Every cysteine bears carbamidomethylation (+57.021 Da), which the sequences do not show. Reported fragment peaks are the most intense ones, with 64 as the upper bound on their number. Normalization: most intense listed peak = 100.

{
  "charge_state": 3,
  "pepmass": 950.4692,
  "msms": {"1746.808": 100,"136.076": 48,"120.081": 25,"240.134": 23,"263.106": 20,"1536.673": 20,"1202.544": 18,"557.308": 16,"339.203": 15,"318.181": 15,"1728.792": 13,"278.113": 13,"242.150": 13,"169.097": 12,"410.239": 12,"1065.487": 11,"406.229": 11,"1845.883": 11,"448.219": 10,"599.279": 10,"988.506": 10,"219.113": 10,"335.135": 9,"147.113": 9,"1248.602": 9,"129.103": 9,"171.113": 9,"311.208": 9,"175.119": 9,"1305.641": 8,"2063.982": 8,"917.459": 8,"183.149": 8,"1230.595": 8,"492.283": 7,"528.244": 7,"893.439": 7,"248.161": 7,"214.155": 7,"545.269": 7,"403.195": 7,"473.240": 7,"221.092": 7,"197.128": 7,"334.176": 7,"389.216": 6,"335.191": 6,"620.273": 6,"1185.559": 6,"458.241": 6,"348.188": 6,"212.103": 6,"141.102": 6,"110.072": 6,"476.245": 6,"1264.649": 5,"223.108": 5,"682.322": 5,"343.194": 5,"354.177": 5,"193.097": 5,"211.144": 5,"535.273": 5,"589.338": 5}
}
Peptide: IGYNPAAVAFVPISGW(+3.99)HGDNMLEASTK
Probability: 85%
Modified residues: oxidation to kynurenine on W16 | Elemental formula: C128H193N33O39S | Monoisotopic mass: 2848.3854 Da | Matched intensity: 77% | Bonds covered: 16 of 26 | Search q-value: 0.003 | Precursor neutral mass: 2848.386 Da | Order not shown by the fragments: I1-G2, A6-V8, A9-F10, P12-I13, S14-W16, G18-D19, N20-L22
Labelled peaks: {"147.11": "y1", "248.16": "y2", "335.19": "y3", "406.23": "y4", "535.27": "y5", "893.44": "y8", "1065.49": "y10", "1202.54": "y11", "1536.67": "y14", "1746.81": "y16", "1845.88": "y17", "2063.98": "y19", "171.11": "b2", "334.18": "b3", "448.22": "b4", "545.27": "b5", "129.10": "y1-H2O", "1728.79": "y16-H2O", "528.24": "b5-NH3", "599.28": "b6-NH3", "141.10": "internal PA-CO", "169.10": "internal PA", "183.15": "internal PI-CO", "193.10": "internal GY-CO", "197.13": "internal VP", "211.14": "internal PI", "212.10": "internal NP", "219.11": "internal AF", "221.09": "internal GY", "240.13": "internal PAA", "242.15": "internal AAV", "278.11": "internal YN", "318.18": "internal VAF", "335.14": "internal GYN", "339.20": "internal PAAV", "354.18": "internal NPAA", "389.22": "internal AVAF", "410.24": "internal PAAVA", "557.31": "internal PAAVAF", "110.07": "imm. H", "120.08": "imm. F", "136.08": "imm. Y"}

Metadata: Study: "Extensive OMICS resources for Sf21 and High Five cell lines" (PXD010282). Species in the dataset: Spodoptera frugiperda and Trichoplusia ni. Proteolytic enzyme: trypsin. Fragment peaks have been charge-reduced to 1+ wherever their charge could be determined.